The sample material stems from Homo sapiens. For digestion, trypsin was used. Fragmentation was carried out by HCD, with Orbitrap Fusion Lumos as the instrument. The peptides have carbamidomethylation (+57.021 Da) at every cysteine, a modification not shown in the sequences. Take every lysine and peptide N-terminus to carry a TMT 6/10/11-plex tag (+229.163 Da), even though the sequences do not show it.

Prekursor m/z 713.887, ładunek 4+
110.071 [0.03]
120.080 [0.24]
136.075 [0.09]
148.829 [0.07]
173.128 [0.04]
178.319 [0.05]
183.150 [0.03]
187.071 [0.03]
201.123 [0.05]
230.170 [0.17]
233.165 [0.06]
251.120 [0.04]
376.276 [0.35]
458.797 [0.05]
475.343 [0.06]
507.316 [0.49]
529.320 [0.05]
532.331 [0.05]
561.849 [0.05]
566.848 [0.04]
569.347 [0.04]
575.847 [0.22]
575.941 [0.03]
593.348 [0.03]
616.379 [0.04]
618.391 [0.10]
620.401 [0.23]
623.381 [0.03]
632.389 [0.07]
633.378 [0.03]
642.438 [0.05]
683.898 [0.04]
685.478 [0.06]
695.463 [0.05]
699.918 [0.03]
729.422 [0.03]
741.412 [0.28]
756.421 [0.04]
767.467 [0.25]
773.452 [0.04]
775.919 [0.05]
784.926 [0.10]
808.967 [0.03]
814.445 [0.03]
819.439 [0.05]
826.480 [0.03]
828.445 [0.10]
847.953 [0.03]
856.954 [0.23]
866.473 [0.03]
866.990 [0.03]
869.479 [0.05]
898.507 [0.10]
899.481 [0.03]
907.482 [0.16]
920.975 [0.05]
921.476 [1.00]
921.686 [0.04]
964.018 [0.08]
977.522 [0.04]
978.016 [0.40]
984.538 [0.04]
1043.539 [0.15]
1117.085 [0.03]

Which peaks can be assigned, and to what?
120.080 imm F
187.071 int GE
230.170 intact tag
376.276 y1
507.316 y2
529.320 b3
569.347 b8++
620.401 y3
633.378 b10++
683.898 b11++
741.412 b12++
767.467 y4
775.919 b13-H2O++
784.926 b13++
819.439 b14-H2O++
828.445 b14++
847.953 b15-H2O++
856.954 b15++
898.507 y5
921.476 b16++
978.016 b17++
1043.539 b18++

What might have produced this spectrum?
GLEPERIIGATDSSGELMFLMK
Probability: 99%
Other possibilities: none in contention

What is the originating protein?
Chromobox protein homolog 1 (CBX1, P83916), residues 116 to 137.